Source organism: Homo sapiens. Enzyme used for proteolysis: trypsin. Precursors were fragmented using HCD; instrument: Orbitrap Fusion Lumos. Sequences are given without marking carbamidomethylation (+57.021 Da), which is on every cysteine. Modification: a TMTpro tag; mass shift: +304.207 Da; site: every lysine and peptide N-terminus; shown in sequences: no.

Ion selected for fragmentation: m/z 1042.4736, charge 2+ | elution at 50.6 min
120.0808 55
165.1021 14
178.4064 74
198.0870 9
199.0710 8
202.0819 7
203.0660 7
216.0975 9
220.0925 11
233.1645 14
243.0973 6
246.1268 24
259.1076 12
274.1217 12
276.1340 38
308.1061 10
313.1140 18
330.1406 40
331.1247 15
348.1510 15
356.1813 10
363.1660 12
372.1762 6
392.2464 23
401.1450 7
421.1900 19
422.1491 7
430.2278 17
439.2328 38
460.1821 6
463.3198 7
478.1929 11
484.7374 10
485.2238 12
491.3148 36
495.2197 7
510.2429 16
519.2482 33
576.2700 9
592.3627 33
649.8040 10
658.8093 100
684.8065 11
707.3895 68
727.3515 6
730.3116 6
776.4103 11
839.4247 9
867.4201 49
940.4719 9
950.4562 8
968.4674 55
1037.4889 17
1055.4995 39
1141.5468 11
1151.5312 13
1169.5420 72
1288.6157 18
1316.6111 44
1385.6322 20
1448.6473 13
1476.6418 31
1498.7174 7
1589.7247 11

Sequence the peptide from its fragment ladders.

Given a precursor m/z of 1042.4736 and a charge of 2+, the neutral mass equals 2082.933 Da.

y ladder from the C-terminus, baseline water + proton = 19.018:
y2 220.0925: +201.0747 = a gap (could be N + S, in either order)
y3 348.1510: +128.0585 = Q
y4 495.2197: +147.0687 = F
Beyond the last y ion, up to the whole peptide (MH+): 1588.72 = residues not identified by this step

The b series is read from the N-terminus and starts from a proton (1.007):
b1 392.2464: +391.2391 = S with the terminal +304.21
b2 491.3148: +99.0684 = V
b3 592.3627: +101.0479 = T
b4 707.3895: +115.0268 = D
b5 867.4201: +160.0306 = C(+57.02)
b6 968.4674: +101.0473 = T
b7 1055.4995: +87.0321 = S
b8 1169.5420: +114.0425 = N
b9 1316.6111: +147.0691 = F
b10 1476.6418: +160.0307 = C(+57.02)
b11 1589.7247: +113.0829 = L/I

Together the steps give SVTDCTSNFCLFQ(201.0747 Da), with each open stretch written as its mass. Each L may be isoleucine.

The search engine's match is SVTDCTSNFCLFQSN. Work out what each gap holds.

SN accounts for the 201.0747 gap (calc. 201.075).
Its calculated mass is 2082.931 Da, and the precursor gives 2082.933.

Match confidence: 99%
Labelled peaks: 220.0925 -> y2 +SN, 348.1510 -> y3 +Q, 495.2197 -> y4 +F, 392.2464 -> b1 +S, 491.3148 -> b2 +V, 592.3627 -> b3 +T, 707.3895 -> b4 +D, 867.4201 -> b5 +C, 968.4674 -> b6 +T, 1055.4995 -> b7 +S, 1169.5420 -> b8 +N, 1316.6111 -> b9 +F, 1476.6418 -> b10 +C, 1589.7247 -> b11 +L, 202.0819 -> y2-H2O, 203.0660 -> y2-NH3, 330.1406 -> y3-H2O, 331.1247 -> y3-NH3, 478.1929 -> y4-NH3, 950.4562 -> b6-H2O, 1037.4889 -> b7-H2O, 1151.5312 -> b8-H2O, 463.3198 -> a2, 839.4247 -> a5, 940.4719 -> a6, 1141.5468 -> a8, 1288.6157 -> a9, 1448.6473 -> a10, 198.0870 -> internal QS-H2O, 216.0975 -> internal QS, 246.1268 -> internal CL-CO, 274.1217 -> internal CL, 276.1340 -> internal FQ, 308.1061 -> internal FC, 363.1660 -> internal FQS, 421.1900 -> internal FCL, 422.1491 -> internal NFC, 120.0808 -> imm(F)